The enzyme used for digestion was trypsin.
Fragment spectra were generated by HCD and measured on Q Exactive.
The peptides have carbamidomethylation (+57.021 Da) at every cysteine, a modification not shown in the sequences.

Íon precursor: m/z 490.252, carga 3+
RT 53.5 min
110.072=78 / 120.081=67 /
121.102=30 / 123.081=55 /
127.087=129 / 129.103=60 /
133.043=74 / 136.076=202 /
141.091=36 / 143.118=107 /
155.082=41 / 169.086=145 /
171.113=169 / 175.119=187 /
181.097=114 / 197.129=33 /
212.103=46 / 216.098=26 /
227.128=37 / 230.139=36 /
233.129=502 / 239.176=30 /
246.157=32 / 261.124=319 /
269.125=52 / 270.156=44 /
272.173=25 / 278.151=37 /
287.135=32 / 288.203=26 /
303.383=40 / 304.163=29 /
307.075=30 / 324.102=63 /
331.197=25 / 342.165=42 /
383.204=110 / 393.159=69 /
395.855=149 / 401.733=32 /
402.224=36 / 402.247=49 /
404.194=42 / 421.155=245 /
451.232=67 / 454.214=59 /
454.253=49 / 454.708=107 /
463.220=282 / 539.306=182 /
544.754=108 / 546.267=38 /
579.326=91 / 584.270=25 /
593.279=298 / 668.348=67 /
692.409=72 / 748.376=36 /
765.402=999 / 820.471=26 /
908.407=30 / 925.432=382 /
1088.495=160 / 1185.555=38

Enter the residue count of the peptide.
Length: 12 residues.

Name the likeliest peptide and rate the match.
IGIPYCPEHNIR, near certain, 99%

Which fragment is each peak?
y6: 765.402
internal PY-CO: 233.129
y7: 925.432
internal PY: 261.124
y9++: 593.279
y7++: 463.220
internal PYC: 421.155
Imm-Y: 136.076
y1: 175.119
y4: 539.306
b2: 171.113
y8: 1088.495
y9+++: 395.855
y6++: 383.204
y8++: 544.754
a2: 143.118
y7-NH3++: 454.708
Imm-H: 110.072
Imm-C(cam): 133.043
y5: 668.348
internal YC: 324.102
y7-H2O++: 454.214
y3: 402.247
y4++: 270.156
y9: 1185.555
y6-NH3: 748.376
y7-NH3: 908.407
y2: 288.203
y9-H2O++: 584.270